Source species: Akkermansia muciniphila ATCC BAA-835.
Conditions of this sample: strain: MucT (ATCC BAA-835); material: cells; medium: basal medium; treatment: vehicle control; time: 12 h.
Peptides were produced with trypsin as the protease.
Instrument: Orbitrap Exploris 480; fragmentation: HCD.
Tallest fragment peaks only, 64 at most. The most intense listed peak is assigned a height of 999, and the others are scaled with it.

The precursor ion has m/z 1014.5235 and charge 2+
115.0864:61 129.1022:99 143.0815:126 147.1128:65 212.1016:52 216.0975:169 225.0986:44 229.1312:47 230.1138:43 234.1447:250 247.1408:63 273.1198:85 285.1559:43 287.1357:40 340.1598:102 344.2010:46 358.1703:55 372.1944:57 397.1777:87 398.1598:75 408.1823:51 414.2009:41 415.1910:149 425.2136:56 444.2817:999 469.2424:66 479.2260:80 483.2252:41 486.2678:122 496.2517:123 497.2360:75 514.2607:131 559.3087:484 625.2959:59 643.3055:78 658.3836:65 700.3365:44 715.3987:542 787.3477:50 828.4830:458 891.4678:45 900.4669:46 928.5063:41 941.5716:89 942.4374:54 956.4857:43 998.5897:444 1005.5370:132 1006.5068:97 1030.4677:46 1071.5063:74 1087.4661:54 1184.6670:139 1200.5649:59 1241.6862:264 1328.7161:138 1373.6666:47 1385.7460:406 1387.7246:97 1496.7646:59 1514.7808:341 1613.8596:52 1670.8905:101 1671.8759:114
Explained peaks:
147.1128: y1
234.1447: y2
444.2817: y4
559.3087: y5
658.3836: y6
715.3987: y7
828.4830: y8
941.5716: y9
998.5897: y10
1184.6670: y11
1241.6862: y12
1328.7161: y13
1385.7460: y14
1514.7808: y15
1613.8596: y16
1670.8905: y17
143.0815: b2
230.1138: b3
358.1703: b4
415.1910: b5
514.2607: b6
643.3055: b7
700.3365: b8
787.3477: b9
1030.4677: b11
1087.4661: b12
1200.5649: b13
129.1022: y1-H2O
1496.7646: y15-H2O
891.4678: y18-NH3++
212.1016: b3-H2O
340.1598: b4-H2O
397.1777: b5-H2O
496.2517: b6-H2O
497.2360: b6-NH3
625.2959: b7-H2O
115.0864: a2
486.2678: a6
216.0975: int SQ
273.1198: int SQG
285.1559: int QGV
287.1357: int ASQ
414.2009: int QGVE
Best candidate: AASQGVEGSGWGILGVDPISK [99%]
Mods: none
Protein: Superoxide dismutase (Amuc_1592, B2ULM5)
Residues: 129-149
Protein's organism: Akkermansia muciniphila
Order taken from the database: P18-I19